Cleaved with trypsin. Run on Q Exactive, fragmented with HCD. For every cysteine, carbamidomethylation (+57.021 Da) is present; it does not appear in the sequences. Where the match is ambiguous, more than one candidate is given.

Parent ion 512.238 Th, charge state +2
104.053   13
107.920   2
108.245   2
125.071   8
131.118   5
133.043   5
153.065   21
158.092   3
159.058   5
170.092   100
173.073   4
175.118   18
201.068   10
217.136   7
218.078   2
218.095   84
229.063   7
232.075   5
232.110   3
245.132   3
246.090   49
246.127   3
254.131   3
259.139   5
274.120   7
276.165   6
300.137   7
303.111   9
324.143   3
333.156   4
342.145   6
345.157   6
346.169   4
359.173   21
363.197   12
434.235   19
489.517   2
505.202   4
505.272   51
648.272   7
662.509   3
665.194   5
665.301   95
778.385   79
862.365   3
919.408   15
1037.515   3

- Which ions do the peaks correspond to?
  imm M (104.053), imm C(cam) (133.043), y1-NH3 (158.092), y1 (175.118), int(ML-CO) (217.136), a2 (218.095), b2-NH3 (229.063), int(CA) (232.075), int(ML) (245.132), b2 (246.090), int(LC-CO) (246.127), y2-NH3 (259.139), int(LC) (274.120), y2 (276.165), int(CAA) (303.111), y6++ (333.156), b3-NH3 (342.145), int(LCA) (345.157), y3-NH3 (346.169), b3 (359.173), y3 (363.197), y4 (434.235), y5 (505.272), y6-NH3 (648.272), y6 (665.301), y7 (778.385)

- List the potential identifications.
  NMLCAASTR
Posterior probability: 99%

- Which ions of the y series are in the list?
  y1, y2, y3, y4, y5, y6 and y7.

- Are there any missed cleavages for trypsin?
  None were missed.